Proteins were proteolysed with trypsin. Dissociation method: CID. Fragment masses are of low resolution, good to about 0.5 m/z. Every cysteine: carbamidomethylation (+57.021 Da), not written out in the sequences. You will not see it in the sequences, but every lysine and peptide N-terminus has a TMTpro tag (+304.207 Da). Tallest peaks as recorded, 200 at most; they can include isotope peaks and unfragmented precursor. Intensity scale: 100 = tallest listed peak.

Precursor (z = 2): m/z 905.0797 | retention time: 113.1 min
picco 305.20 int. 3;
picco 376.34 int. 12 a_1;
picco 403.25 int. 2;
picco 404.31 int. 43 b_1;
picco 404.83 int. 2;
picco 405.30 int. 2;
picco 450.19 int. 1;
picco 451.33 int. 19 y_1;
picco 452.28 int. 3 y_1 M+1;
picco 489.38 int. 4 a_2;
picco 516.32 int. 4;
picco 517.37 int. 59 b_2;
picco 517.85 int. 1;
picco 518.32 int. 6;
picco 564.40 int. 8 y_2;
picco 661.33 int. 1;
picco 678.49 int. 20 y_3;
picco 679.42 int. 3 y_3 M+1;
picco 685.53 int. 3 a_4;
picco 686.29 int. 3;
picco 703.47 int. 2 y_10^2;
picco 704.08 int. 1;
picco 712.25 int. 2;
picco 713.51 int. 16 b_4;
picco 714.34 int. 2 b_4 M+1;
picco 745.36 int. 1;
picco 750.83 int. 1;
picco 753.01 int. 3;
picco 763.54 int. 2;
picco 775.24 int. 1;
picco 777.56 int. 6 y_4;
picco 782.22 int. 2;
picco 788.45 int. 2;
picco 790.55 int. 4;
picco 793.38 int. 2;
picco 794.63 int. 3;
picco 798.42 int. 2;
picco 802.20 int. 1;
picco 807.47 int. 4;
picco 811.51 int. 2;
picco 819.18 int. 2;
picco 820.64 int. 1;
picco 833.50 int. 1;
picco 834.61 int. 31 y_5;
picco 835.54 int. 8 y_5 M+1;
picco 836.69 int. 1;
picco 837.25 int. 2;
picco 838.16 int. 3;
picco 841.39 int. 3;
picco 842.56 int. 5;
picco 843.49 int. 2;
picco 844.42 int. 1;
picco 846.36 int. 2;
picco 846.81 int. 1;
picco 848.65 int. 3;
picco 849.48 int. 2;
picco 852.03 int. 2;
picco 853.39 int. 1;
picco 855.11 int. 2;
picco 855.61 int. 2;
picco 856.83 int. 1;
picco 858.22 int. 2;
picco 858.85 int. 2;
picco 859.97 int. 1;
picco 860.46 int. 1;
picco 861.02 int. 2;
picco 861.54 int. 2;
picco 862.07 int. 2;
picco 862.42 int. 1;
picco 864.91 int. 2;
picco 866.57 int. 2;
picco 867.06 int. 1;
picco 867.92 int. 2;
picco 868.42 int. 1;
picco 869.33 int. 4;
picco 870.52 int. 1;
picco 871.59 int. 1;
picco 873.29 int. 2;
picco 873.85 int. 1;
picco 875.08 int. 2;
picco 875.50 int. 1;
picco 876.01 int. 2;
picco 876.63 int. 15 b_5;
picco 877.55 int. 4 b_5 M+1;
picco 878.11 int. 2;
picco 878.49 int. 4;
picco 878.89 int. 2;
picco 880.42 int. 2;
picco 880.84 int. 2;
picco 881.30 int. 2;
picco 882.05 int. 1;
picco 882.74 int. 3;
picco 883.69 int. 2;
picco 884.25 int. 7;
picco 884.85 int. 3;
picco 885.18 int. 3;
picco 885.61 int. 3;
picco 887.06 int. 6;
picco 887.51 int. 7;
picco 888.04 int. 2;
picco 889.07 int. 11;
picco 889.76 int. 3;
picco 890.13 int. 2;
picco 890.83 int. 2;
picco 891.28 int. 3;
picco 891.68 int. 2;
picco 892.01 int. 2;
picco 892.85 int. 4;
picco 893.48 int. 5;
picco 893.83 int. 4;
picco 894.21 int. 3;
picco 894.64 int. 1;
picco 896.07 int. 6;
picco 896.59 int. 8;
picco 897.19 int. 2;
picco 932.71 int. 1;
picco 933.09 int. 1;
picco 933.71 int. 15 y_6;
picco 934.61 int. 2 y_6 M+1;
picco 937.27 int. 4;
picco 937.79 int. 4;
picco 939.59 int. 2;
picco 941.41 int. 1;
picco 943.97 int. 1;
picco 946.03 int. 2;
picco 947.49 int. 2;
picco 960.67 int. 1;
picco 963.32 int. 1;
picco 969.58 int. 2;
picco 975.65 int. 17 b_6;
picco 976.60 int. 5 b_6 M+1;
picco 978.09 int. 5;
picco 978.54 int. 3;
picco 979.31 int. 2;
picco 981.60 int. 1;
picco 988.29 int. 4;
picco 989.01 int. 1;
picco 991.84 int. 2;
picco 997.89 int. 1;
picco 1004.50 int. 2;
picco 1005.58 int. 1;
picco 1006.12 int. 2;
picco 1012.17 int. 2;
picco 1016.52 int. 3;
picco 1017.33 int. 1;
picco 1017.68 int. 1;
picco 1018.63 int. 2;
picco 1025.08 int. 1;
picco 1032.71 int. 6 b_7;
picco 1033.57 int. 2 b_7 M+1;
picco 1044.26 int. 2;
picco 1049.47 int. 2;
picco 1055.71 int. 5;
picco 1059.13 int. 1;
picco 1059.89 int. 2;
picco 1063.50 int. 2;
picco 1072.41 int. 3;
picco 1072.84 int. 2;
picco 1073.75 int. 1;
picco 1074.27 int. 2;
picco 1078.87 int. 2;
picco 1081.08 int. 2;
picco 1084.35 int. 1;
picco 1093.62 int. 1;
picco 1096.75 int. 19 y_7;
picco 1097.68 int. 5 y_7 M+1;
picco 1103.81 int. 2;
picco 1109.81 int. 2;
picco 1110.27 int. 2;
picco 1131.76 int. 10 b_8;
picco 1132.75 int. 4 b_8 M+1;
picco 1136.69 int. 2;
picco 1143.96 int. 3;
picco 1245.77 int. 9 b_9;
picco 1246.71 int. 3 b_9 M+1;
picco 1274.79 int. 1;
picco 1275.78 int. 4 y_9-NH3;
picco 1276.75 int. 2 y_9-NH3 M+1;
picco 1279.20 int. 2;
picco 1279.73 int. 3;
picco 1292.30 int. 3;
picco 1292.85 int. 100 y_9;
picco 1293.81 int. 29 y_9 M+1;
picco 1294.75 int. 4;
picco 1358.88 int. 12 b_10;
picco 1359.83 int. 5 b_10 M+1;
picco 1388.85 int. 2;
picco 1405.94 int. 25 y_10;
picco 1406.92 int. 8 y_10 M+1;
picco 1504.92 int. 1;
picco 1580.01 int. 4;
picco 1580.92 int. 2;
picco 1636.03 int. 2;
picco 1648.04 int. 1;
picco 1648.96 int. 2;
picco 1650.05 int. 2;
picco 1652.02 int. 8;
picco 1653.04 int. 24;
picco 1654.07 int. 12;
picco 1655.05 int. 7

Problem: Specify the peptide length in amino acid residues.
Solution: 11 residues in total.

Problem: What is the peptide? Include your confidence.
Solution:
#1 VIPVYVGVNIK [0.99]

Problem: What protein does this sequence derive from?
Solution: Krev interaction trapped protein 1 (KRIT1, O00522), residues 655 to 665.

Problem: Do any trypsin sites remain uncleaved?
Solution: Zero.

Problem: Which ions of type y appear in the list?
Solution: y1, y2, y3, y4, y5, y6, y7, y9 and y10.